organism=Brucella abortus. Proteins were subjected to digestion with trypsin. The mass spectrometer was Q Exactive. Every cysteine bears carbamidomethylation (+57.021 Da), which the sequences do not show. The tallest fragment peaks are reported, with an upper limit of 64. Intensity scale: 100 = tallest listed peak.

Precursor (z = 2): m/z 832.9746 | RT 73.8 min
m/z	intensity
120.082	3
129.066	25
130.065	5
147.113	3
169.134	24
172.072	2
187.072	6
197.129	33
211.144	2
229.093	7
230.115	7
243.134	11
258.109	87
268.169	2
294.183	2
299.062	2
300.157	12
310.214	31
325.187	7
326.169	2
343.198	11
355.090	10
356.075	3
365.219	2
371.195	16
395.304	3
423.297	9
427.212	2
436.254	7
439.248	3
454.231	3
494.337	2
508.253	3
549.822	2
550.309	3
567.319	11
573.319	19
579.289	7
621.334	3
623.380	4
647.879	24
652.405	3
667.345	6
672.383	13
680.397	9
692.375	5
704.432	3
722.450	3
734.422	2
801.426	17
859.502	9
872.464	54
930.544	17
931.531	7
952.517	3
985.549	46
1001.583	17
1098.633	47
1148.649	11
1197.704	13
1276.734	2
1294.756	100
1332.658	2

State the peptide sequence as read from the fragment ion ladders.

The precursor's neutral mass is 1663.935 Da, given m/z 832.9746 and charge 2+.

The y series is read from the C-terminus and starts from water plus a proton (19.018):
y1 147.113: +128.095 = K
y2 294.183: +147.070 = F
y3 365.219: +71.036 = A
y4 436.254: +71.035 = A
y5 573.319: +137.065 = H
y6 672.383: +99.064 = V
y7 801.426: +129.043 = E
y8 872.464: +71.038 = A
y9 985.549: +113.085 = L/I
y10 1098.633: +113.084 = L/I
y11 1197.704: +99.071 = V
y12 1294.756: +97.052 = P
Intact peptide (MH+) less the final y ion: 370.19 = an unread stretch

b ions read from the N-terminal end; the starting point is a proton (1.007):
b 129.066: +128.059 = a gap (could be Q, or A + G, in either order)
b 258.109: +129.043 = E
b 371.195: +113.086 = L/I
b 567.319: +196.124 = a gap (could be P + V, in either order)
b 680.397: +113.078 = L/I

Putting the steps together: (128.059 Da)ELPVLLAEVHAAFK. This is not a full sequence. L = Leu or Ile.

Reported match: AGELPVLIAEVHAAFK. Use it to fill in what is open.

AG accounts for the 128.059 gap (calc. 128.059).
The peptide's calculated mass is 1663.930 Da.

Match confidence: high, 99%
Assigned peaks:
mz,ion
120.082,F immonium
129.066,b2
147.113,y1
169.134,internal PV-CO
187.072,internal GE
197.129,internal PV
211.144,internal LP
230.115,a3
243.134,internal EL
258.109,b3
294.183,y2
300.157,internal GEL
310.214,internal LPV
343.198,a4
365.219,y3
371.195,b4
423.297,internal LPVL
427.212,internal HAAF
436.254,y4
494.337,internal PVLIA
549.822,y10^2
567.319,b6
573.319,y5
623.380,internal PVLIAE
647.879,y12^2
652.405,a7
672.383,y6
680.397,b7
704.432,y13^2
801.426,y7
872.464,y8
985.549,y9
1098.633,y10
1197.704,y11
1276.734,y12-H2O
1294.756,y12